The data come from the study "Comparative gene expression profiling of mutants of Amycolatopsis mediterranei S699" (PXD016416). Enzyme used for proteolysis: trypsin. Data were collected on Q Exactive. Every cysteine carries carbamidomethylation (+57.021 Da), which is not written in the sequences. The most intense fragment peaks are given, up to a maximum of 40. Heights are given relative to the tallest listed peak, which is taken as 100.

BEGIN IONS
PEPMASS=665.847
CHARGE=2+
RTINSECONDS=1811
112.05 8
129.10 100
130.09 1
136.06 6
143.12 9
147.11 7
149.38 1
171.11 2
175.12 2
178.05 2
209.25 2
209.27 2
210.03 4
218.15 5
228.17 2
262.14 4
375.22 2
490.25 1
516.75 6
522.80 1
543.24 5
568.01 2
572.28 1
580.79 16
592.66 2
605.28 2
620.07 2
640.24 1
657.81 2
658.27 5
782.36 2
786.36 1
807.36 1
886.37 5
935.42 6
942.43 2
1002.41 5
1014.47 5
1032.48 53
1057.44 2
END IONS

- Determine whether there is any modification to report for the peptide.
  No, there is none to report.

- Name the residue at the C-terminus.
  K, lysine.

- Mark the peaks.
  147.11 → y1
262.14 → y2
375.22 → y3
490.25 → y4
605.28 → y5
807.36 → y7
935.42 → y9
1032.48 → y10
516.75 → y10^2
580.79 → y11^2
171.11 → b2
129.10 → y1-18
130.09 → y1-17
1014.47 → y10-18
572.28 → y11-17^2
143.12 → a2
228.17 → int. VK
543.24 → int. PGATTD

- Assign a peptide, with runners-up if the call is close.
  AVKPGATTDDIDK, firm

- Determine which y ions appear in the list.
  y1, y2, y3, y4, y5, y7, y9, y10 and y11.

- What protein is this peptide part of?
  Methionine aminopeptidase (map, A0A9R0NU06), residues 67 to 79.